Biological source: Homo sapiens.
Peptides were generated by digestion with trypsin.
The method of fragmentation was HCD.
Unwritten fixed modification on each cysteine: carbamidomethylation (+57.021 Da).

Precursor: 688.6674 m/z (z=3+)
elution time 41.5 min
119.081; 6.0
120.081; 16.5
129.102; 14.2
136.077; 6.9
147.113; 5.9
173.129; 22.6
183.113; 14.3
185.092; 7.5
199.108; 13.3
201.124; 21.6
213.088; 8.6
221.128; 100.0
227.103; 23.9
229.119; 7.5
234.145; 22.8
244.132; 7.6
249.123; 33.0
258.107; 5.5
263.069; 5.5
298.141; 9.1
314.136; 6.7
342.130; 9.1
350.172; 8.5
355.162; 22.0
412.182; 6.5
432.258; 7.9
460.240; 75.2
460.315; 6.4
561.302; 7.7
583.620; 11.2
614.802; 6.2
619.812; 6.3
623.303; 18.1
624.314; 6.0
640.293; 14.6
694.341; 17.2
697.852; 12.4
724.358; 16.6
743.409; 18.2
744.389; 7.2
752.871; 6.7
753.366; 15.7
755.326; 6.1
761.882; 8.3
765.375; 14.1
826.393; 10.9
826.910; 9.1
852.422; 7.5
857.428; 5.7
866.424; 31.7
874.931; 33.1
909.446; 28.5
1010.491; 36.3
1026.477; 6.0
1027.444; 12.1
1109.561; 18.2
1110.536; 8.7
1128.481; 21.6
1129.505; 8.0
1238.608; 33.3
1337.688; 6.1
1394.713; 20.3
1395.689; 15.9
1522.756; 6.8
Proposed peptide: LSDPEQGVEVTGQYEREK 0.99
PTMs: none | Formula: C87H138N24O34 | Calculated mass: 2062.9807 Da | Error: -0.2 ppm | Share of listed intensity explained: 45% | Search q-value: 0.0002 | Protein match: Inter-alpha-trypsin inhibitor heavy chain H4 (ITIH4, Q14624) | Position in protein: 760-777 | Organism: Homo sapiens | Order taken from the database: L1-S2, P4-E5, R16-E17
Marked peaks: 129.10 [y1-H2O+]; 136.08 [immonium Y]; 147.11 [y1+]; 173.13 [a2+]; 183.11 [b2-H2O+]; 201.12 [b2+]; 298.14 [b3-H2O+]; 342.13 [internal DPE]; 355.16 [internal PEQ]; 412.18 [internal PEQG]; 432.26 [y3+]; 561.30 [y4+]; 583.62 [y15+++]; 619.81 [y10++]; 640.29 [internal PEQGVE]; 697.85 [y12++]; 724.36 [y5+]; 752.87 [y13-H2O++]; 753.37 [y13-NH3++]; 761.88 [y13++]; 826.39 [b8+]; 852.42 [y6+]; 866.42 [y15-NH3++]; 874.93 [y15++]; 909.45 [y7+]; 1010.49 [y8+]; 1109.56 [y9+]; 1238.61 [y10+]; 1337.69 [y11+]; 1522.76 [y13+]